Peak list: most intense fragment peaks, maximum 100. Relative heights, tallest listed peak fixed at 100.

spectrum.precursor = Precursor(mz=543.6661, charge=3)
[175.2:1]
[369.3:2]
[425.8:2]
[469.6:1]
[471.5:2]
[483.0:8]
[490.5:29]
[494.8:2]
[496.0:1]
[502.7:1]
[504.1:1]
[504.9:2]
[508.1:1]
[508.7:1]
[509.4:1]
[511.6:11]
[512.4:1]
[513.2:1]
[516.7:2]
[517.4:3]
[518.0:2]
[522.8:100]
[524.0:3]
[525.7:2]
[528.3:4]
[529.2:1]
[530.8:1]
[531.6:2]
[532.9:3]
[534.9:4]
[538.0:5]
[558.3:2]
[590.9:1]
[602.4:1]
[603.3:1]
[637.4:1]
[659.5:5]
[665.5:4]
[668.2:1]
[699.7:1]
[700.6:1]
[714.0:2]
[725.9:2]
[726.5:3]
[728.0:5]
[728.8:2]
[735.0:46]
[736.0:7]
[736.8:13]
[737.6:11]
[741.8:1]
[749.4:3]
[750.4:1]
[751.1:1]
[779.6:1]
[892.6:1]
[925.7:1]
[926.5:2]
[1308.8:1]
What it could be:
1. [TMTpro]-K[TMTpro]LNPAANHR - 98%
Formula: C59[13C]14H123N19[15N]4O18
Monoisotopic mass: 1627.9768 Da
Bonds covered: 4 of 8
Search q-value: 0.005
Assigned peaks: b1(2+) (369.3) | b3(2+) (483.0) | b4-18(2+) or b4-17(2+) (522.8) | prec-18(3+) (538.0) | b7(2+) (659.5) | y6 (665.5) | b8(2+) (728.0)

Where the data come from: The biological source of the sample is Mus musculus. Half retinas extracted in methanol:acetonitrile:water, protein pellets resolubilized, reduced, alkylated, trypsin digested, C18 cleaned, TMTpro 16-plex labelled with pooled carrier; nanoLC 180 min on Orbitrap Eclipse with FAIMS, SPS MS3 real-time search, positive mode. Digest: trypsin. MS2 spectra: CID, acquired on Orbitrap Eclipse. Expect fragment mass errors of up to 0.5 m/z.